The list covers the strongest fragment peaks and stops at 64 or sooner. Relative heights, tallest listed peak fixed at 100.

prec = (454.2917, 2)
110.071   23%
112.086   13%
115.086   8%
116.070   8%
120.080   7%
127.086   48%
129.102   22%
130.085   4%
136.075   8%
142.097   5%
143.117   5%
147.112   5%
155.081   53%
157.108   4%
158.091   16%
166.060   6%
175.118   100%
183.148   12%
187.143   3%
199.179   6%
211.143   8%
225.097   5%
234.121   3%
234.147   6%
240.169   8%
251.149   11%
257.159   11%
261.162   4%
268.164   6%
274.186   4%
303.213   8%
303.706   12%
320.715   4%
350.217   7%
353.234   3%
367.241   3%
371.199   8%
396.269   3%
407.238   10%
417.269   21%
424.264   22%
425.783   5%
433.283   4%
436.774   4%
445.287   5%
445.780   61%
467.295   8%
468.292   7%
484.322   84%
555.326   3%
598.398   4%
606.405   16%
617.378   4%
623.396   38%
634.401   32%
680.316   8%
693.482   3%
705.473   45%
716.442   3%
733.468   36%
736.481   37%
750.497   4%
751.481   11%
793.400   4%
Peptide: GPIRPIVR
Assignment confidence: confident
Mods: none
Molecular formula: C41H74N14O9
Theoretical neutral mass: 906.5763 Da
Mass error: -8.2 ppm
Intensity explained: 76%
Backbone bonds with an ion: 7 of 7
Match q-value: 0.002
Organism: Homo sapiens
Measured neutral mass: 906.569 Da
Specificity: one end was not made by the enzyme
Fragment annotation: immonium R-NH3 112.09, a2 127.09, b2 155.08, y1-H2O 157.11, y1-NH3 158.09, y1 175.12, int. PI-CO 183.15, int. PI 211.14, a3 240.17, y2-NH3 257.16, b5++ 261.16, b3 268.16, y2 274.19, y5++ 320.72, b7++ 367.24, a4 396.27, b4-NH3 407.24, y7-NH3++ 417.27, b4 424.26, y7++ 425.78, prec-H2O++ 445.29, prec-NH3++ 445.78, y4-NH3 467.30, y4 484.32, a6 606.41, b6-NH3 617.38, y5-NH3 623.40, b6 634.40, a7 705.47, b7-NH3 716.44, b7 733.47, y6-NH3 736.48

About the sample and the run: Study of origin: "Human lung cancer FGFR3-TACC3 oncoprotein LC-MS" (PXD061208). The sample comes from Homo sapiens. Recorded for this sample: strain: A549; material: cell lysate immunoprecipitate; genotype: FGFR3 overexpression; extract: anti-FLAG immunoprecipitation. The sample was digested using trypsin. MS/MS on Orbitrap Exploris 480, fragmentation by HCD.